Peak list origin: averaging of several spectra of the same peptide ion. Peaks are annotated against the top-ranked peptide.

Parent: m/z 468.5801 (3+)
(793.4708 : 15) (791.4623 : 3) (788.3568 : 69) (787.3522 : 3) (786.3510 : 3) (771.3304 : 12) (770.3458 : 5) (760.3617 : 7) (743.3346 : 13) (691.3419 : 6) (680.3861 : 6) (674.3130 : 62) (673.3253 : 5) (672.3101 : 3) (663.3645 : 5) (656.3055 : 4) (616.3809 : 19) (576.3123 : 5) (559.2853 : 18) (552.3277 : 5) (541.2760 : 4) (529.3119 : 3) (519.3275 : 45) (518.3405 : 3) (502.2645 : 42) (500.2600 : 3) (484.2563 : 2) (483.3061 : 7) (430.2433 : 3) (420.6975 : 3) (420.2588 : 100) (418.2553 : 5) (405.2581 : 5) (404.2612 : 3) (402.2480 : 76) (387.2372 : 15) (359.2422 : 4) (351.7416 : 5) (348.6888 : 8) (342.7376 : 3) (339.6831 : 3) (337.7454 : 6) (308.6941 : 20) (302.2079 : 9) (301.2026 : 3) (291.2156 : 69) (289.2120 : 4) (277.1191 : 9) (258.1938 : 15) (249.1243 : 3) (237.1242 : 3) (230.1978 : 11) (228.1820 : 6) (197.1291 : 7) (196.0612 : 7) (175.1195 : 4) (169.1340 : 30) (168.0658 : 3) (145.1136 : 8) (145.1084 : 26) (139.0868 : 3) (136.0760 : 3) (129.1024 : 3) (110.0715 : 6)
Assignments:
291.2156 → y1 +K(itraq4)
420.2588 → y2 +E
519.3275 → y3 +V
616.3809 → y4 +P
308.6941 → y4++
258.1938 → b1 +(itraq4)-L
387.2372 → b2 +E
502.2645 → b3 +D
559.2853 → b4 +G
674.3130 → b5 +D
788.3568 → b6 +N
402.2480 → y2-H2O
484.2563 → b3-H2O
541.2760 → b4-H2O
656.3055 → b5-H2O
770.3458 → b6-H2O
771.3304 → b6-NH3
230.1978 → a1
359.2422 → a2
760.3617 → a6
169.1340 → int(PV-CO)
197.1291 → int(PV)
145.1084 → tag ion
Ranking:
1) (itraq4)-LEDGDNPVEK(itraq4) | 99%
PTMs: an iTRAQ 4-plex tag on the N-terminus and an iTRAQ 4-plex tag on K10

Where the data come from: Organism: Plasmodium falciparum. The data were collected using HCD fragmentation.